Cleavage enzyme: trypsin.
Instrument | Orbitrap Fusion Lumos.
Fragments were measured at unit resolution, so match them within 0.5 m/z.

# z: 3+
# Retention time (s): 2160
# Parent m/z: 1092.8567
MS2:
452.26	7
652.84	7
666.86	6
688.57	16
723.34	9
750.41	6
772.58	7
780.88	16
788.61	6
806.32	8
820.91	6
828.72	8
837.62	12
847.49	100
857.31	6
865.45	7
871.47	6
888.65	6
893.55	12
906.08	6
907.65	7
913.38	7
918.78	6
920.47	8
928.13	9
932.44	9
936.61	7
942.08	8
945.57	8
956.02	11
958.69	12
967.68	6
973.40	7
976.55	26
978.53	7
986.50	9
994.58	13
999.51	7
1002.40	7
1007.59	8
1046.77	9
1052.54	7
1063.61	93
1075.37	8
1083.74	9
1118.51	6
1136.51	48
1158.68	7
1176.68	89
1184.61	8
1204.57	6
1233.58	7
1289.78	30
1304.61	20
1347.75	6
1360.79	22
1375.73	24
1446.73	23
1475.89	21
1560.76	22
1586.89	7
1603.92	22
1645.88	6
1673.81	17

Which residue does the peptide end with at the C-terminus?
R (arginine).

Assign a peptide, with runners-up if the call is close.
1) ASAFTDYHGGEPAAANIQDAILSEPNAIYNR | 99%

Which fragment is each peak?
m/z 452.26: y(3)
m/z 652.84: b(13)^2
m/z 688.57: b(14)^2
m/z 750.41: y(6)
m/z 780.88: b(16)^2
m/z 837.62: b(17)^2
m/z 847.49: y(7)
m/z 865.45: a(8)
m/z 893.55: b(8)
m/z 932.44: b(9)-H2O
m/z 976.55: y(8)
m/z 994.58: b(20)^2
m/z 1007.59: b(10)
m/z 1063.61: y(9)
m/z 1118.51: b(11)-H2O
m/z 1136.51: b(11)
m/z 1158.68: y(10)-H2O
m/z 1176.68: y(10)
m/z 1233.58: b(12)
m/z 1289.78: y(11)
m/z 1304.61: b(13)
m/z 1360.79: y(12)
m/z 1375.73: b(14)
m/z 1446.73: b(15)
m/z 1475.89: y(13)
m/z 1560.76: b(16)
m/z 1586.89: y(14)-NH3
m/z 1603.92: y(14)
m/z 1673.81: b(17)

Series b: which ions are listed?
b8, b10, b11, b12, b13, b14, b15, b16, b17 and b20.

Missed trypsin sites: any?
There are none.

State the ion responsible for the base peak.
m/z 847.49 represents y(7), namely the last 7 residues (PNAIYNR), charge 1+.